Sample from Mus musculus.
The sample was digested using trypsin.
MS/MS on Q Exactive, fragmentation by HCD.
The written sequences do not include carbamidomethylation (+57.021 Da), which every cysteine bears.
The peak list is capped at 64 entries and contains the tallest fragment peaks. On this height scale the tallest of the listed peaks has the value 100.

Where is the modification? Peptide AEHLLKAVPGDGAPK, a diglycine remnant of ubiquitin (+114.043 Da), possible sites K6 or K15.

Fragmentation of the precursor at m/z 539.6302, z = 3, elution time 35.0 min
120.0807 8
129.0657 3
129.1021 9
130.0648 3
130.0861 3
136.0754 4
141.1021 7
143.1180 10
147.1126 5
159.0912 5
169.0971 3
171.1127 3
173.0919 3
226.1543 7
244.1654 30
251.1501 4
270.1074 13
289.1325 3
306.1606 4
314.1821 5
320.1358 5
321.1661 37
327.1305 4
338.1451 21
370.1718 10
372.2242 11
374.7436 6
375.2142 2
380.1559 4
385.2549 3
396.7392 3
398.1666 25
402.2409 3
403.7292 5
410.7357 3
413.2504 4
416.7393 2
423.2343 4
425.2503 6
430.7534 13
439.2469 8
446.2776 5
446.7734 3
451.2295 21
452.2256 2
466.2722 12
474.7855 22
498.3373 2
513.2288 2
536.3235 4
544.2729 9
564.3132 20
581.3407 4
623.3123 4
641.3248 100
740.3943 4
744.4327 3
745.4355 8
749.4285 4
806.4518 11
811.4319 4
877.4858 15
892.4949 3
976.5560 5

Fits K6, not K15: y2 at 244.1654, y7^2 at 321.1661 and y7 at 641.3248. K6 is the site: AEHLLK(+114.04)AVPGDGAPK.

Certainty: 0.99
Peak identities:
147.1126 → y1
244.1654 → y2
372.2242 → y4
544.2729 → y6
641.3248 → y7
321.1661 → y7^2
740.3943 → y8
811.4319 → y9
338.1451 → b3
451.2295 → b4
564.3132 → b5
806.4518 → b6
403.7292 → b6^2
877.4858 → b7
439.2469 → b7^2
976.5560 → b8
129.1021 → y1-H2O
130.0861 → y1-NH3
226.1543 → y2-H2O
623.3123 → y7-H2O
320.1358 → b3-H2O
173.0919 → a2
423.2343 → a4
129.0657 → int(GA)
141.1021 → int(AP-CO)
143.1180 → int(AV-CO)
169.0971 → int(AP)
171.1127 → int(AV)
251.1501 → int(HL)
270.1074 → int(PGD)
314.1821 → int(K(+114.04)A)
327.1305 → int(PGDG)
398.1666 → int(PGDGA)
413.2504 → int(K(+114.04)AV)